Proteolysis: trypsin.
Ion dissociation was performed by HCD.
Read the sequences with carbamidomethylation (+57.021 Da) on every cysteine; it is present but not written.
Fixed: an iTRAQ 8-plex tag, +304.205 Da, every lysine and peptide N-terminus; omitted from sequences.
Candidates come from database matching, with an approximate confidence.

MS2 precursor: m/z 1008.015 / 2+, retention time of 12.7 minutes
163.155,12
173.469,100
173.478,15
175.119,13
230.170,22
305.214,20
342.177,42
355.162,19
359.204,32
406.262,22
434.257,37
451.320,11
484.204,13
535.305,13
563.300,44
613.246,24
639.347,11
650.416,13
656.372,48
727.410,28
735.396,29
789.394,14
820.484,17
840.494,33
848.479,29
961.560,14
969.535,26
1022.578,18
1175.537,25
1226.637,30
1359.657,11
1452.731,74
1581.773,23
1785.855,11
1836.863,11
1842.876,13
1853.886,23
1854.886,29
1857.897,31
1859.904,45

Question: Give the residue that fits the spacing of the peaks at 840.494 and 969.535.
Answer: The gap comes to 129.041. The residue that fits is glutamate (E), residue mass 129.043.

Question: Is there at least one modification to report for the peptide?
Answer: No, there is none to report.

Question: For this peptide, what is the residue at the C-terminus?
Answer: It is arginine (R).

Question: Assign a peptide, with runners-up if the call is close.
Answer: EEPEQEEIAPSLPSR
Probability: 0.99

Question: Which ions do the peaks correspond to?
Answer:
mz,ion
1452.731,y13
656.372,y6
563.300,b2
342.177,y3-NH3
434.257,b1
840.494,y8
359.204,y3
1226.637,y11
727.410,y7
969.535,y9
1175.537,b7
613.246,int PEQEE
1581.773,y14
406.262,a1
305.214,tag ion
355.162,int PEQ
789.394,b4
484.204,int EPEQ
535.305,a2
175.119,y1
1359.657,b9
639.347,y6-NH3

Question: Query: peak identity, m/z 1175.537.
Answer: The identity of the m/z 1175.537 peak is b7: the first 7 residues (EEPEQEE), charge 1+.

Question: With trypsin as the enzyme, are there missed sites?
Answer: No missed cleavages.